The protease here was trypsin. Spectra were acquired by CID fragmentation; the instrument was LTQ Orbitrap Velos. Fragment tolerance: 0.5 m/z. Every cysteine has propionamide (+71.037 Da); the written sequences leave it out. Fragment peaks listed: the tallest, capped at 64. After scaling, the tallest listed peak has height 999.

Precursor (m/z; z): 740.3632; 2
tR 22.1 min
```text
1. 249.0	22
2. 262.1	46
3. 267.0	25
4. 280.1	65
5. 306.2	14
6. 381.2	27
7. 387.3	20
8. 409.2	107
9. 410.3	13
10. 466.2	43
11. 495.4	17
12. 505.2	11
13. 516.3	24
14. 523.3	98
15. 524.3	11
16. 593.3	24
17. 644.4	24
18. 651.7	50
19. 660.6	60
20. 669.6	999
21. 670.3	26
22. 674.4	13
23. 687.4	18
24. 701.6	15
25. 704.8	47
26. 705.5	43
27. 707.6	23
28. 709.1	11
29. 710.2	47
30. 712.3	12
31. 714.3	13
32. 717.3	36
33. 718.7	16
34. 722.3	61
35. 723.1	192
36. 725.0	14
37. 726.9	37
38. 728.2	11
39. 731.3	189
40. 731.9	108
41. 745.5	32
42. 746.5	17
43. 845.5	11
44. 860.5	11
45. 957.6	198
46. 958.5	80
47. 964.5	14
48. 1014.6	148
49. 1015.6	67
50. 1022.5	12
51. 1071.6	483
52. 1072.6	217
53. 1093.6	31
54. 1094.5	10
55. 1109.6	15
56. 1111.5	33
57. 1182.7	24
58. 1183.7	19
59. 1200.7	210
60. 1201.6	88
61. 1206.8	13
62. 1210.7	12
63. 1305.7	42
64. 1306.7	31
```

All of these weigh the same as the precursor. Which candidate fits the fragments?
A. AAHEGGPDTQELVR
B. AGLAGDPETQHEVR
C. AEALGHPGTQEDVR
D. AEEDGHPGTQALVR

Selected: A, AAHEGGPDTQELVR. Matching b and y ions: 19 for A, 3 for B, 3 for C and 7 for D.

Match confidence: confident
What each peak is: b3-H2O 262.1, b3 280.1, a4 381.2, y3 387.3, b4 409.2, b4+i 410.3, b5 466.2, y4 516.3, b6 523.3, b6+i 524.3, y5 644.4, y12^2 669.6, b8-H2O 717.3, precursor-H2O^2 731.3, y6 745.5, y6+i 746.5, y8 957.6, y8+i 958.5, b10 964.5, y9 1014.6, y9+i 1015.6, y10 1071.6, y10+i 1072.6, b11 1093.6, b11+i 1094.5, y11-H2O 1182.7, y11 1200.7, y11+i 1201.6, b13 1305.7, b13+i 1306.7